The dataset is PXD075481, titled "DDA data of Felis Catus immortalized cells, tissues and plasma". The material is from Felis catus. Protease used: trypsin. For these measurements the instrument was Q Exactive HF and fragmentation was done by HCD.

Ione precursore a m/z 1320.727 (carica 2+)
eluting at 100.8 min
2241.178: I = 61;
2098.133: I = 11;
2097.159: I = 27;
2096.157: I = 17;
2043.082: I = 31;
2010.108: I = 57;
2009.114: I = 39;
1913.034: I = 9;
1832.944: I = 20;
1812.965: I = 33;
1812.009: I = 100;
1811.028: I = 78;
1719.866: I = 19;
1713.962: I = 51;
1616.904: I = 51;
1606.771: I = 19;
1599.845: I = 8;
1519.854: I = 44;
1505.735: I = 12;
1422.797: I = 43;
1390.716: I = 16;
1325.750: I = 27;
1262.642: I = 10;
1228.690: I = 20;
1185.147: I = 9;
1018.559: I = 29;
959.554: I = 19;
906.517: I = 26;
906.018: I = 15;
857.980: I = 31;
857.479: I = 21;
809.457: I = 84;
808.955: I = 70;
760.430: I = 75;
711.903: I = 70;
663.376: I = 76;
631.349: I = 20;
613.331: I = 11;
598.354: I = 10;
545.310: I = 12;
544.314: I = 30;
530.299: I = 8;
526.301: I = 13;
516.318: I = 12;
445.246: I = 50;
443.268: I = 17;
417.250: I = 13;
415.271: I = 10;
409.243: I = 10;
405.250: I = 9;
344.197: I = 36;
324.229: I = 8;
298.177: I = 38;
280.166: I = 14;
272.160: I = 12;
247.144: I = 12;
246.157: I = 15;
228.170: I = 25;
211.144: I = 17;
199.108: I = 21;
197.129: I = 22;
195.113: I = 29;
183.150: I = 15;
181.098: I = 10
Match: TAVKPTPIILTDQGMDLTSLAVEAR
Reliability: secure, 99%
Mods: none
Molecular formula: C115H198N30O38S
Bond coverage: 12 of 24
Species: Felis catus
Stretches of unproven order: T1-V3, P5-T6, P7-I8, G14-D16, L17-L20, A21-E23, A24-R25
Assignments: 246.157 y2, 272.160 b3, 545.310 y5, 598.354 b6, 959.554 y9, 1185.147 y22++, 1262.642 y12, 1390.716 y13, 1505.735 y14, 1606.771 y15, 1719.866 y16, 1832.944 y17, 2043.082 y19, 2096.157 b20, 2097.159 b20 13C, 2241.178 y21
Probable co-eluting peptide: TPVFVSPTPPPPPPPLPSALSTSSLR, charge 2, m/z 1320.23; its peaks: 199.108 b2, 298.177 b3, 445.246 b4, 544.314 b5, 631.349 b6, 1018.559 y10, 1228.690 y12, 1325.750 y13, 1422.797 y14, 1519.854 y15, 1616.904 y16, 1713.962 y17, 2009.114 y20